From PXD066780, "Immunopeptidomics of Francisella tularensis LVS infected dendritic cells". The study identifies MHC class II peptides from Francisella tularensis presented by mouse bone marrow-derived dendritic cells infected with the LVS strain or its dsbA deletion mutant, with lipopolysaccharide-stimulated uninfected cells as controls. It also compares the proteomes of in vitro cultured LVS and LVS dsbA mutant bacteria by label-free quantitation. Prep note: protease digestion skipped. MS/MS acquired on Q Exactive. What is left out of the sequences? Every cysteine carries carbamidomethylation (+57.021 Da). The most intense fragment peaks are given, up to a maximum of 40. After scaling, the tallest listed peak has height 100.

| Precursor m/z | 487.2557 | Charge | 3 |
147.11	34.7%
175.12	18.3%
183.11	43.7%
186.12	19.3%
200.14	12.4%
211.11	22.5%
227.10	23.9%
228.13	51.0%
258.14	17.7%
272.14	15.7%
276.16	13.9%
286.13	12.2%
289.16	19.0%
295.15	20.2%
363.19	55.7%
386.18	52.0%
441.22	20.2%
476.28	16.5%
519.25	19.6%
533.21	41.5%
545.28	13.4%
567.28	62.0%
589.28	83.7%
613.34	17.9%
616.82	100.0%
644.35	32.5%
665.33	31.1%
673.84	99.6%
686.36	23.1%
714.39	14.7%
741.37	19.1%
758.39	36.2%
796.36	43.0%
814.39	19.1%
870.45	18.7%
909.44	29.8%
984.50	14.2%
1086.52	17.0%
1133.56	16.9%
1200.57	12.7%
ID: LNVYRGPAPESEK
Estimated probability: 99%
Formula: C64H102N18O21 | Monoisotopic mass: 1458.7467 Da | Mass error: -1.0 ppm | Backbone bonds with an ion: 8 of 12 | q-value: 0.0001 | Species: Mus musculus | Precursor neutral mass: 1458.745 Da
Interpreted peaks: 147.11 [y1]; 200.14 [a2]; 211.11 [b2-NH3]; 227.10 [int(PE)]; 228.13 [b2]; 258.14 [y2-H2O]; 276.16 [y2]; 295.15 [y5²⁺]; 363.19 [y3]; 567.28 [y10²⁺]; 589.28 [y5]; 616.82 [y11²⁺]; 665.33 [y12-NH3²⁺]; 673.84 [y12²⁺]; 686.36 [b6-NH3]; 814.39 [y8]; 1133.56 [y10]